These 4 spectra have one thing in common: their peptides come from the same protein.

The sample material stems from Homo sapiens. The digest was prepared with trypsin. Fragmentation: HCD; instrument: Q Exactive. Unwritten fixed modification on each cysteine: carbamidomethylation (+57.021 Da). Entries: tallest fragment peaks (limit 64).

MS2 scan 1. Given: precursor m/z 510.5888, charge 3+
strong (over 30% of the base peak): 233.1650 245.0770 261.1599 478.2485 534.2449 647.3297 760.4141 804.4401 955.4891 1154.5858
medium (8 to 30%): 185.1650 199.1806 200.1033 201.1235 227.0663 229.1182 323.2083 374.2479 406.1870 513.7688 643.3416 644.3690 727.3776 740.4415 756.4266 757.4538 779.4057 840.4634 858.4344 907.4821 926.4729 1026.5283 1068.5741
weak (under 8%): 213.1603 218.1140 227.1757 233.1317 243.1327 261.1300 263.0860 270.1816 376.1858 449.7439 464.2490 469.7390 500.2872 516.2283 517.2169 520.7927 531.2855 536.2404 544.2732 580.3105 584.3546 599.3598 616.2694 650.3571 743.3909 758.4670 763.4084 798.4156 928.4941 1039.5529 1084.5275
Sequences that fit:
* GAAPPKQEFLDIED (firm)
Matched peaks: b_3 200.1033 | y_2-H2O 245.0770 | y_2 263.0860 | b_7 650.3571 | b_8 779.4057 | b_9 926.4729 | b_10 1039.5529 | b_11 1154.5858

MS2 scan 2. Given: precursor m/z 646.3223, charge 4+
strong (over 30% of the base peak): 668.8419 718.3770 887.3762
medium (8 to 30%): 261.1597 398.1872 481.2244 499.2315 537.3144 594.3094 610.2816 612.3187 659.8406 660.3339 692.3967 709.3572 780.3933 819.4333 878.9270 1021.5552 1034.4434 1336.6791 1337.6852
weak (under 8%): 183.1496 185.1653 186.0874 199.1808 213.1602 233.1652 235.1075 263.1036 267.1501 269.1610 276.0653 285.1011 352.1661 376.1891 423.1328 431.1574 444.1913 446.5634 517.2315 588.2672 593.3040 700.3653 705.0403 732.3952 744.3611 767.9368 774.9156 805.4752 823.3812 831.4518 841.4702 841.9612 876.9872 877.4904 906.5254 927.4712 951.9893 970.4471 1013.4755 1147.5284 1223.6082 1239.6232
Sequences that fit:
* M[+15.9949]HITLCDFIVPW[+31.9898]DTLSTTQKK (good)
Matched peaks: internal IV-CO 185.1653 | internal IV 213.1602 | internal FI-CO 233.1652 | internal DF-CO 235.1075 | internal FI 261.1597 | internal DF 263.1036 | y_7 3+ 269.1610 | internal CD 276.0653 | b_2 285.1011 | internal DFI 376.1891 | b_3 398.1872 | internal CDF 423.1328 | internal PW[+31.9898]D 431.1574 | b_7 2+ 444.1913 | b_4-H2O 481.2244 | b_4 499.2315 | b_5-H2O 594.3094 | b_5 612.3187 | y_11-H2O 2+ 659.8406 | y_11-NH3 2+ 660.3339 | y_11 2+ 668.8419 | y_6 692.3967 | y_12 2+ 718.3770 | y_13 2+ 774.9156 | y_7 805.4752 | b_7-CH4SO 823.3812 | b_7 887.3762 | y_8 906.5254 | b_8-CH4SO 970.4471 | y_9 1021.5552 | b_8 1034.4434 | b_9 1147.5284 | y_10 1239.6232 | y_11 1336.6791 | y_11 isotope 1337.6852

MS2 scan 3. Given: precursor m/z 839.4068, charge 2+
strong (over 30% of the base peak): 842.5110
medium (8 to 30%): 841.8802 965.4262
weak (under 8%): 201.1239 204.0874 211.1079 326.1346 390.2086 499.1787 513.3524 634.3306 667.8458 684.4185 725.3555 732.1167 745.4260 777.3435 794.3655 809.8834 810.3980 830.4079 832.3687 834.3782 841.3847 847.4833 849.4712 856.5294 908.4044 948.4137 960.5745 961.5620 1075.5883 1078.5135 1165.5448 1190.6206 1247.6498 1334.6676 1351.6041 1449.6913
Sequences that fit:
* EVDSGN[+0.9840]DIYGNPIKR (firm)
Matched peaks: a_2 201.1239 | b_2-H2O 211.1079 | b_3-H2O 326.1346 | y_4 513.3524 | y_12 2+ 667.8458 | y_6 684.4185 | y_13 2+ 725.3555 | precursor-H2O 2+ 830.4079 | y_7 847.4833 | y_8 960.5745 | y_9 1075.5883 | y_10 1190.6206 | y_11 1247.6498 | y_12 1334.6676 | y_13 1449.6913

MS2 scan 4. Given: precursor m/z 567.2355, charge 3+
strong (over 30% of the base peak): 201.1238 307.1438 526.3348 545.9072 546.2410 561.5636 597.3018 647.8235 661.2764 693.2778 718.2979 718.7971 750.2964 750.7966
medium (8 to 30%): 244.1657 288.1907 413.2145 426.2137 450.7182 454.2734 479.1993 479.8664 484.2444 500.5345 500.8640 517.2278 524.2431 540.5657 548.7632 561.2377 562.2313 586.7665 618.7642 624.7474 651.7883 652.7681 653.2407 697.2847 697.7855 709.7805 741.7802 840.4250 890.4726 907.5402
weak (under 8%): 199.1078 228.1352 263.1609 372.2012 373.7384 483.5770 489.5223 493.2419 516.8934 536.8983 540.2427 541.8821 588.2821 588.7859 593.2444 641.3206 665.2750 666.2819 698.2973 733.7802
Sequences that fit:
* SLNHRYQ[+0.9840]M[+15.9949]GCECK (good)
Matched peaks: b_2 201.1238 | y_2 307.1438 | b_7 2+ 450.7182 | y_11 3+ 500.5345 | y_11 3+ isotope 500.8640 | b_8 2+ 524.2431 | precursor-CH4SO 3+ 545.9072 | precursor-CH4SO 3+ isotope 546.2410 | precursor-H2O 3+ 561.2377 | precursor-NH3 3+ 561.5636 | y_9 2+ 624.7474 | y_5 653.2407 | y_10-CH4SO 2+ 661.2764 | y_10 2+ 693.2778 | b_11 2+ 697.2847 | b_11 2+ isotope 697.7855 | y_11-CH4SO 2+ 718.2979 | y_11-CH4SO 2+ isotope 718.7971 | y_11-NH3 2+ 741.7802 | y_11 2+ 750.2964 | y_11 2+ isotope 750.7966

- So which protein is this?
  Metalloproteinase inhibitor 2 (TIMP2, P16035).

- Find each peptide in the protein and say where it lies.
  EVDSGNDIYGNPIKR (54-68), MHITLCDFIVPWDTLSTTQKK (122-142), SLNHRYQMGCECK (143-155), GAAPPKQEFLDIED (206-219).

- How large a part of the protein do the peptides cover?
  Of the 220 residues in the protein, the peptides cover 63, or 29%.